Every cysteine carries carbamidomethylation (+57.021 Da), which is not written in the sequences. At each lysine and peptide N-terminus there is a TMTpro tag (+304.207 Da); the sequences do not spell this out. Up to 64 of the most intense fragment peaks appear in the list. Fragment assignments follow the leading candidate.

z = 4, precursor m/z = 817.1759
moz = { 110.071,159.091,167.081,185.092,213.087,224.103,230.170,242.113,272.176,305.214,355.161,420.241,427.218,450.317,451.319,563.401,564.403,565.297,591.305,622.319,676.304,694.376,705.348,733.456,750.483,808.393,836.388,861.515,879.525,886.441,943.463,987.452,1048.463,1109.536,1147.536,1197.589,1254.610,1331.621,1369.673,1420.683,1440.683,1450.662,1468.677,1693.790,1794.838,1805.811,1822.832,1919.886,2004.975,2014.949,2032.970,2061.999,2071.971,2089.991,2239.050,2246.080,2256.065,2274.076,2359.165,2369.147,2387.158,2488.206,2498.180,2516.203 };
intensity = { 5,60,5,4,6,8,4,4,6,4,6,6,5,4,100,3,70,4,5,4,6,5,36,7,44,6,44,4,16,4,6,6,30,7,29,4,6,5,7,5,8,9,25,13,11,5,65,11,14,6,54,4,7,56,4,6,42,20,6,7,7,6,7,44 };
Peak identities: 451.319 is y1 +K, 564.403 is y2 +L, 750.483 is y3 +W, 879.525 is y4 +E, 420.241 is b1 +D, 591.305 is b3 +NG, 705.348 is b4 +N, 836.388 is b5 +M, 1048.463 is b7 +PD, 1147.536 is b8 +V, 1331.621 is b10 +PS, 1468.677 is b11 +H, 1693.790 is b13 +PQ, 1822.832 is b14 +E, 1919.886 is b15 +P, 2032.970 is b16 +L, 2089.991 is b17 +G, 2274.076 is b19 +PS, 2387.158 is b20 +L, 2516.203 is b21 +E, 733.456 is y3-NH3, 861.515 is y4-H2O, 1450.662 is b11-H2O, 1805.811 is b14-NH3, 2014.949 is b16-H2O, 2071.971 is b17-H2O, 2256.065 is b19-H2O, 2369.147 is b20-H2O, 2498.180 is b21-H2O, 808.393 is a5, 1440.683 is a11, 1794.838 is a14, 2004.975 is a16, 2061.999 is a17, 2246.080 is a19, 2359.165 is a20, 2488.206 is a21, 167.081 is PS-H2O internal, 185.092 is PS internal, 213.087 is PD internal, 224.103 is GPS-H2O internal, 242.113 is GPS internal, 355.161 is PQE internal, 427.218 is PSLE internal, 565.297 is PQEPL internal, 622.319 is PQEPLG internal, 676.304 is PSHPQE internal, 110.071 is immonium H, 159.091 is immonium W, 305.214 is intact tag
Candidates:
- DNGNMPDVPSHPQEPLGPSLEWLK, toss-up
- DNGNMPDVPSHPQEPLGPSLEWIK, toss-up
I/L variants: identical fragment masses.
Precursor neutral mass: 3264.674 Da

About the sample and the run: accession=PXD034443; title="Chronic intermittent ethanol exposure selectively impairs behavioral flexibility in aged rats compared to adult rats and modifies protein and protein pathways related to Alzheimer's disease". Taxonomy: Rattus norvegicus. Sample conditions: material: hippocampus; time: aged (70 weeks old at start); tmt mix: ethanol gavage and water gavage rats; fraction: 22. Proteolysis was carried out with trypsin. Spectra were acquired on Q Exactive HF.